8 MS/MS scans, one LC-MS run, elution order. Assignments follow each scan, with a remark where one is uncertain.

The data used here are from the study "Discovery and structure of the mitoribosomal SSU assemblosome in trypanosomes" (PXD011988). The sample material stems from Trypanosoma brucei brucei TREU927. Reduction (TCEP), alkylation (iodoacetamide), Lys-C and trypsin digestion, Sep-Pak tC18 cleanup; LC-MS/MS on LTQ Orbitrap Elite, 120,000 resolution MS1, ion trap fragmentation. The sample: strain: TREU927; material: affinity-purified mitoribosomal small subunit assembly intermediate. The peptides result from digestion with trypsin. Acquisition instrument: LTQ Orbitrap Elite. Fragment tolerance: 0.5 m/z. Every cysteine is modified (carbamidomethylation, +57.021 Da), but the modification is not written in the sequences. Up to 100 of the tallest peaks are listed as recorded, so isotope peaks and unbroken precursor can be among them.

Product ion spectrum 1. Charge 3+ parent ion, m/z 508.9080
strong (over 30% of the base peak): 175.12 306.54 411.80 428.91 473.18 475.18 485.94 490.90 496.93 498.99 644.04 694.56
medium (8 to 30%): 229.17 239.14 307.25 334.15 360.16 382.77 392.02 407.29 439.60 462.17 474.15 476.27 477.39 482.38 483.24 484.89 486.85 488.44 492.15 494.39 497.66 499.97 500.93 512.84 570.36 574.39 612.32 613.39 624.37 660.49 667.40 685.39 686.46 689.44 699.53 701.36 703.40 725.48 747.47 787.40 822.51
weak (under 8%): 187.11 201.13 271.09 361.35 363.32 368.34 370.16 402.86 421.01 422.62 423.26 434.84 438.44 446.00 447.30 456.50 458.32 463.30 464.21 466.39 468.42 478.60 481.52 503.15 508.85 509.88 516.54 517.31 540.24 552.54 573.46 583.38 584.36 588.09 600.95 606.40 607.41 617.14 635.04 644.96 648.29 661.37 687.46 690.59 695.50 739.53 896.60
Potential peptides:
#1 HTFN(+0.98)TTPLHDANR [confident, 98%]
Elemental formula: C65H97N21O22 | Calculated mass: 1523.7117 Da | Matched intensity: 27% | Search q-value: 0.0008 | Neutral mass: 1523.702 Da
Peak annotations:
- 411.80: y7^2
- 644.04: y11^2
- 475.18: y4
- 694.56: y12^2
- 175.12: y1
- 612.32: y5
- 239.14: b2
- 570.36: y10^2
- 360.16: y3
- 822.51: y7
- 512.84: y9^2
- 476.27: y4 13C
- 703.40: b6
- 613.39: y5 13C
- 462.17: y8^2
- 725.48: y6
- 363.32: y6^2
- 583.38: b10^2

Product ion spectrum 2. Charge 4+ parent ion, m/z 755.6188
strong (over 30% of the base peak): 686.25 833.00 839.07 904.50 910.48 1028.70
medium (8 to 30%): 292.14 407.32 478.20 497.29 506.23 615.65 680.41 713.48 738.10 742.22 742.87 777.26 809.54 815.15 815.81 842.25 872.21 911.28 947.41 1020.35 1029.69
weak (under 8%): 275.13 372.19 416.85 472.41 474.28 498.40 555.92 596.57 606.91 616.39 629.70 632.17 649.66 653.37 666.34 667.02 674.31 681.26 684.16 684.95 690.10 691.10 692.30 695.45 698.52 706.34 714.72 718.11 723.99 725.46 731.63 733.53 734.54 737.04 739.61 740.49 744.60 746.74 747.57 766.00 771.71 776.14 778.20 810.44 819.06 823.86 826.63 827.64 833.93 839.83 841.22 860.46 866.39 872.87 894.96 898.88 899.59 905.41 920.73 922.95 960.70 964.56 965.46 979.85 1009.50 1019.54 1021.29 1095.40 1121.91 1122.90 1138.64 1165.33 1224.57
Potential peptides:
#1 YQDVANSWPNYWQHPSVN(+0.98)HVVPKPR [fairly confident, 85%]
#2 YQDVANSWPN(+0.98)YWQHPSVNHVVPKPR [doubtful, 5%]
The peaks do not settle the modification site.
Elemental formula: C139H195N39O38 | Calculated mass: 3018.4525 Da | Matched intensity: 46% | Neutral mass: 3018.446 Da
Peak annotations under the best match:
- 686.25: y17^3
- 839.07: y21^3
- 910.48: y23^3
- 1028.70: y17^2
- 815.15: y20^3
- 777.26: y19^3
- 497.29: y4
- 292.14: b2
- 506.23: b4
- 615.65: y15^3 or y11^2
- 478.20: a4
- 947.41: b8-NH3 or y8
- 695.45: y6
- 674.31: b6-NH3
- 922.95: y15^2
- 498.40: y4 13C
- 275.13: b2-NH3

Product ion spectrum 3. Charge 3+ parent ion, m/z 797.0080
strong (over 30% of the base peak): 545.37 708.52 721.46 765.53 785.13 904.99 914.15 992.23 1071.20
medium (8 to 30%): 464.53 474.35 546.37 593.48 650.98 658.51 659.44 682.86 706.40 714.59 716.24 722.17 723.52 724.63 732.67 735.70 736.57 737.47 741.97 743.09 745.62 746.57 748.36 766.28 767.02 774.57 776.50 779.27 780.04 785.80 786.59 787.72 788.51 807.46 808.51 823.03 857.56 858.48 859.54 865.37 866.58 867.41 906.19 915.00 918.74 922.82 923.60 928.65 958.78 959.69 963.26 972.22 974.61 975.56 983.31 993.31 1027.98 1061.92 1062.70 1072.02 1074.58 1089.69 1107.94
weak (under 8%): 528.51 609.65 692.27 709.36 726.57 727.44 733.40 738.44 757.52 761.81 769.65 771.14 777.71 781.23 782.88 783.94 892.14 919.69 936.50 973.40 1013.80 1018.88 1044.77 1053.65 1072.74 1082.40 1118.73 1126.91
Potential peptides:
#1 FTSAGVPNDEEDDDNSIATVVR and a calcium ion in place of two protons (+37.947 Da), position not fixed by the fragments [fairly confident, 90%]
Neutral mass: 2388.002 Da
Peak annotations:
- 914.15: y16^2
- 1071.20: y20^2
- 992.23: y18^2
- 545.37: y5
- 708.52: b13^2
- 765.53: b14^2
- 866.58: b16^2
- 650.98: b12^2
- 745.62: y7
- 859.54: y8
- 974.61: y9
- 658.51: y6
- 546.37: y5 13C
- 823.03: b15^2
- 593.48: b11^2
- 774.57: b8
- 865.37: y15^2
- 808.51: y14^2
- 474.35: y4
- 746.57: y7 13C
- 1089.69: y10
- 975.56: y9 13C
- 727.44: y7-H2O

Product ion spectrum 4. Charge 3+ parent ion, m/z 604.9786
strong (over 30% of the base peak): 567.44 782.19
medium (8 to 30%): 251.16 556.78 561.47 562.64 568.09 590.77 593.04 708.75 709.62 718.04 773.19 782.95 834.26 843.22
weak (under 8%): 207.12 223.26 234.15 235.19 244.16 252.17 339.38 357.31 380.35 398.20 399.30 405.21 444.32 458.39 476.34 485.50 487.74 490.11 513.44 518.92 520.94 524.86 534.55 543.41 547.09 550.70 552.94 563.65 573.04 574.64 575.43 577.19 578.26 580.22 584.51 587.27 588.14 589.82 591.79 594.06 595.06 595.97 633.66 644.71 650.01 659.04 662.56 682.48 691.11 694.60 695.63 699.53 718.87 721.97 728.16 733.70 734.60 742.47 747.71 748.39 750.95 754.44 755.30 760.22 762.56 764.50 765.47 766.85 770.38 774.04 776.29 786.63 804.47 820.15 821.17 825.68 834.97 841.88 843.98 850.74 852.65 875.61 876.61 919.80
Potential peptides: no reliable match
Neutral mass: 1811.914 Da

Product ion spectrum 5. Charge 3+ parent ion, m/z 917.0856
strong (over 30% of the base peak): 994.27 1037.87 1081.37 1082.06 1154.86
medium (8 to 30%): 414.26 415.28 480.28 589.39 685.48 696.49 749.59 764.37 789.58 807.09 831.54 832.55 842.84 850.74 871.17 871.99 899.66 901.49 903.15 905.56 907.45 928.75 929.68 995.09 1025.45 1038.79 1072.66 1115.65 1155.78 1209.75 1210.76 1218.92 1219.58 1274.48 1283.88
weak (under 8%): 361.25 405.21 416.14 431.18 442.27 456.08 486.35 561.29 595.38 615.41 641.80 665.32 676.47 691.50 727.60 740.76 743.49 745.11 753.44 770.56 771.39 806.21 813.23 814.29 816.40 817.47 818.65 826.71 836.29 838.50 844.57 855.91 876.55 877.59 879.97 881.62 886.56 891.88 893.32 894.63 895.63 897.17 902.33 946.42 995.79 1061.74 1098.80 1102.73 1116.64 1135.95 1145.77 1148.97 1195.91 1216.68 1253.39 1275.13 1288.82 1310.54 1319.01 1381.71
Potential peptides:
#1 LAEQFSSMN(+0.98)GWQSKEDPAFDAYVK [tentative, 55%]
#2 LAEQFSSMNGWQ(+0.98)SKEDPAFDAYVK [doubtful, 15%]
The peaks do not settle the modification site.
Neutral mass: 2748.235 Da
Peak annotations under the best match:
- 1081.37: y19^2
- 1154.86: y20^2
- 1037.87: y18^2
- 994.27: y17^2
- 928.75: y16^2
- 871.17: y15^2
- 1218.92: y21^2
- 685.48: y12^2
- 1209.75: y21-H2O^2
- 414.26: a4
- 589.39: b5
- 749.59: y13^2
- 842.84: y14^2
- 789.58: b14-H2O^2
- 480.28: y4
- 1025.45: y9
- 442.27: b4
- 595.38: y5

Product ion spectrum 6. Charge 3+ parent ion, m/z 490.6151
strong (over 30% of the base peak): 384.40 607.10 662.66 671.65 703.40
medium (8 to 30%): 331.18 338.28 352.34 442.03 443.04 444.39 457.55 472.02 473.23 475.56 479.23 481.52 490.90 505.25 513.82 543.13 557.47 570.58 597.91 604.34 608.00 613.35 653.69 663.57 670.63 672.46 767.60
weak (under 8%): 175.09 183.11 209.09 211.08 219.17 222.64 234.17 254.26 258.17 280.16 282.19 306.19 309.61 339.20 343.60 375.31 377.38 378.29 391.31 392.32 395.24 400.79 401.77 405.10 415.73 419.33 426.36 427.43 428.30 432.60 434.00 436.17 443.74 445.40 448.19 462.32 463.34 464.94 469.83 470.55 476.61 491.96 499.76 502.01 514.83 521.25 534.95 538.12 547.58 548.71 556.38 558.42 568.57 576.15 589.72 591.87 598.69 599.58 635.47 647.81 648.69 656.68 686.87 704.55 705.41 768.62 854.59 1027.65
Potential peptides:
#1 GAEPNLVPLLLPSK with a sodium ion in place of a proton (+21.982 Da) (unlocalised) [fairly confident, 90%]
Neutral mass: 1468.823 Da
Peak annotations:
- 384.40: y7^2
- 662.66: b13^2
- 671.65: y12^2
- 703.40: b7
- 767.60: y7
- 557.47: y5
- 444.39: y4
- 653.69: b13-H2O^2
- 570.58: b11^2
- 481.52: y9-H2O^2
- 670.63: y6
- 331.18: y3
- 352.34: b7^2
- 457.55: b9^2
- 604.34: b6
- 513.82: b10^2
- 558.42: y5 13C
- 768.62: y7 13C
- 704.55: b7 13C
- 445.40: y4 13C
- 234.17: y2
- 426.36: y4-H2O
- 280.16: b3

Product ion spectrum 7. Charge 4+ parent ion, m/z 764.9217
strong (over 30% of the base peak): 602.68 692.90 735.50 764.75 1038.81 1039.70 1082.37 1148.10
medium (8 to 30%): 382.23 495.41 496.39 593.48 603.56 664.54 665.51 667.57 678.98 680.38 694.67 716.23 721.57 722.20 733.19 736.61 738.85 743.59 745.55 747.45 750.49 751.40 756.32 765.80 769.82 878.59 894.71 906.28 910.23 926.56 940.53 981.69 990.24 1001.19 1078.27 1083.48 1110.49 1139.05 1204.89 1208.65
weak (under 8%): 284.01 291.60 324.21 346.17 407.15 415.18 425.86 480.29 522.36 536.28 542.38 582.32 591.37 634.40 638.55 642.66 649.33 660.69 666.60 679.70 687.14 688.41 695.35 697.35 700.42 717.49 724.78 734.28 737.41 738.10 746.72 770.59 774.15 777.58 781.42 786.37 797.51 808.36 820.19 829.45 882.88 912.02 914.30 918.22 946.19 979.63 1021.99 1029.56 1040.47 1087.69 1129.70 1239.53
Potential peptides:
#1 IRPLLAVMSPVDILWLEALTQN(+0.98)SPHNK [fairly confident, 90%]
#2 IRPLLAVMSPVDILWLEALTQNSPHN(+0.98)K [doubtful, 5%]
The peaks do not settle the modification site.
Elemental formula: C139H226N36O39S | Calculated mass: 3055.6529 Da | Matched intensity: 32% | Neutral mass: 3055.658 Da
Peak annotations under the best match:
- 1038.81: y18^2
- 1082.37: y19^2
- 692.90: y18^3
- 664.54: b6
- 694.67: b13-H2O^2
- 894.71: b8
- 665.51: b6 13C
- 981.69: b9
- 495.41: y4
- 990.24: y17^2
- 940.53: y16^2
- 680.38: y6-NH3
- 745.55: b7-H2O
- 926.56: y8
- 593.48: b5
- 582.32: y5
- 697.35: y6
- 746.72: b7-H2O 13C

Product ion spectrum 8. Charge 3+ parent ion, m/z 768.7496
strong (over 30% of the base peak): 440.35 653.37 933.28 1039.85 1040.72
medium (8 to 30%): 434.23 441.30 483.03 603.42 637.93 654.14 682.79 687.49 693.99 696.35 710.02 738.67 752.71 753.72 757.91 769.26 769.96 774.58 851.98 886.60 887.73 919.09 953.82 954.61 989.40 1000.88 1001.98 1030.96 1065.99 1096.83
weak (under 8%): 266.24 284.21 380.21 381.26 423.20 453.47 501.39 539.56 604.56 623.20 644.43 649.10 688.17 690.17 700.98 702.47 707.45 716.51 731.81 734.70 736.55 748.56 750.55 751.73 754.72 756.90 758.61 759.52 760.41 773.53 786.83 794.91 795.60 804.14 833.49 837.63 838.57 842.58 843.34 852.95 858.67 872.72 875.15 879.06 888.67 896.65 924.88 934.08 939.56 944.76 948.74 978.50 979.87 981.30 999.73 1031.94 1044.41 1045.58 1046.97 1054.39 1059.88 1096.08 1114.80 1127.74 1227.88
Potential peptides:
#1 ILTANQLGDILDILGLYPPAR and a potassium ion in place of a proton (+37.956 Da), position not fixed by the fragments [fairly confident, 90%]
Neutral mass: 2303.227 Da
Peak annotations:
- 1039.85: y19^2
- 653.37: b12^2
- 440.35: y4
- 933.28: b17^2
- 710.02: b13^2
- 989.40: y18^2
- 603.42: y5
- 483.03: b9^2
- 953.82: y17^2
- 887.73: y16-H2O^2
- 886.60: y8
- 1065.99: b20^2
- 738.67: y13-H2O^2
- 441.30: y4 13C
- 736.55: b7-H2O
- 604.56: y5 13C
- 716.51: y6
- 773.53: y7
- 896.65: y16^2
- 999.73: y9
- 1114.80: y10
- 1227.88: y11